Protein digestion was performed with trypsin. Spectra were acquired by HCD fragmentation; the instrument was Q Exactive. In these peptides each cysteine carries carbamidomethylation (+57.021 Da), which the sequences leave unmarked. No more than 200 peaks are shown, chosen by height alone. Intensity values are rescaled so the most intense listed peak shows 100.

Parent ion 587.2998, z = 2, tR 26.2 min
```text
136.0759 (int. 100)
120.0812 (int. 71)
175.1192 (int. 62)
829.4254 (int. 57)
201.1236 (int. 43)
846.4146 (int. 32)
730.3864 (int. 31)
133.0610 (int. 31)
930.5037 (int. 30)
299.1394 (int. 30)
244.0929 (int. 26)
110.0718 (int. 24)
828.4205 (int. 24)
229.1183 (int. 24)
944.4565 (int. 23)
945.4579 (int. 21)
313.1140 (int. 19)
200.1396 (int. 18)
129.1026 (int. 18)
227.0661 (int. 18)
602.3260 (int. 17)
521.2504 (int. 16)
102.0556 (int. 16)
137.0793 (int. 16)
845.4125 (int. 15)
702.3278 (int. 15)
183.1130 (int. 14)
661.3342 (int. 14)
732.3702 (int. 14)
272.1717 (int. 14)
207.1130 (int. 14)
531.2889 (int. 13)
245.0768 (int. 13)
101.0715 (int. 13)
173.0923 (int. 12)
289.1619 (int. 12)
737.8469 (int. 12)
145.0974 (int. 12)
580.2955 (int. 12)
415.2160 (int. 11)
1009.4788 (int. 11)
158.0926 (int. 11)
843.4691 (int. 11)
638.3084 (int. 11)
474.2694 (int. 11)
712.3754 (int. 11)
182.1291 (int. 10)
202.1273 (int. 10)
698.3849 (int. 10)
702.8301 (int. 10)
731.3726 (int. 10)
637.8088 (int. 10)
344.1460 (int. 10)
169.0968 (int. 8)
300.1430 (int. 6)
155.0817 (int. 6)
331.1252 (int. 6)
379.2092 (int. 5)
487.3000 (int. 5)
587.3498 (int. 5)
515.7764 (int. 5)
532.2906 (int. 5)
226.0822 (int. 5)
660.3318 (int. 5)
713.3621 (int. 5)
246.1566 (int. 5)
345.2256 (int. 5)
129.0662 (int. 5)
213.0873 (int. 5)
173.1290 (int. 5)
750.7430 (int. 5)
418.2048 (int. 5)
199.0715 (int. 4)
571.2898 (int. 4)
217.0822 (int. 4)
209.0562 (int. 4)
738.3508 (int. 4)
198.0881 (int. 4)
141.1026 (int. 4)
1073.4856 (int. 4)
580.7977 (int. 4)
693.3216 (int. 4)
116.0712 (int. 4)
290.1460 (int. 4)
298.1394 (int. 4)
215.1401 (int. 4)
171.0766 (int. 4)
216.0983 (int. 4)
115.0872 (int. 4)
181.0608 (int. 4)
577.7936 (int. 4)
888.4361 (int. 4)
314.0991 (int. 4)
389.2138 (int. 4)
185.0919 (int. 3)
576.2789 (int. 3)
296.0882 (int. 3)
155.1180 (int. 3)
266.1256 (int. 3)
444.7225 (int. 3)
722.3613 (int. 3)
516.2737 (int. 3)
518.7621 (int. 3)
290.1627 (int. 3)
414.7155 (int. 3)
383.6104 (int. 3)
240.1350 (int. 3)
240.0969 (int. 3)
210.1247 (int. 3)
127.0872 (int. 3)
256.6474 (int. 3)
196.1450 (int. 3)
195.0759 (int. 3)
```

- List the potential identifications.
  DQSLQQEVAR
How sure: 0.99

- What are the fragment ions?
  {"101.0715": "imm Q", "102.0556": "imm E", "158.0926": "y1-NH3", "175.1192": "y1", "216.0983": "a2", "226.0822": "b2-H2O", "227.0661": "b2-NH3", "244.0929": "b2", "246.1566": "y2", "313.1140": "b3-H2O", "314.0991": "b3-NH3", "331.1252": "b3", "345.2256": "y3", "474.2694": "y4", "602.3260": "y5", "712.3754": "y6-H2O", "713.3621": "y6-NH3", "730.3864": "y6", "843.4691": "y7", "930.5037": "y8"}
Looks chimeric with: VEDPAEIENR (2+), giving b2 229.1183, y2 289.1619, b3 344.1460, y3 418.2048, y4 531.2889, y5 660.3318, y6 731.3726, y7 828.4205